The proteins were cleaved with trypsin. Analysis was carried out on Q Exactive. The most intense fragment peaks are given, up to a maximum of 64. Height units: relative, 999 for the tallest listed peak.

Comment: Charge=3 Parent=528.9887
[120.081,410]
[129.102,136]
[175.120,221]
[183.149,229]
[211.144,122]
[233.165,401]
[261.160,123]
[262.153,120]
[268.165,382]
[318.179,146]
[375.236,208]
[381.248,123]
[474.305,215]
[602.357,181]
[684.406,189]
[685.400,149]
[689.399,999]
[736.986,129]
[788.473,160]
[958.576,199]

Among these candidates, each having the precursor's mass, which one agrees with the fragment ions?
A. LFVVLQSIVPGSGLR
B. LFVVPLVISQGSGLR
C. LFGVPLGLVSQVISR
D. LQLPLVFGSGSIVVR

Choice C (LFGVPLGLVSQVISR).

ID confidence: 0.99
Fragment ions: Imm-F (120.08), y1 (175.12), internal PL-CO (183.15), internal PL (211.14), a2 (233.17), b2 (261.16), y2 (262.15), internal PLG (268.17), b3 (318.18), y3 (375.24), y4 (474.31), y5 (602.36), b7 (684.41), y6 (689.40), y7 (788.47), y9 (958.58)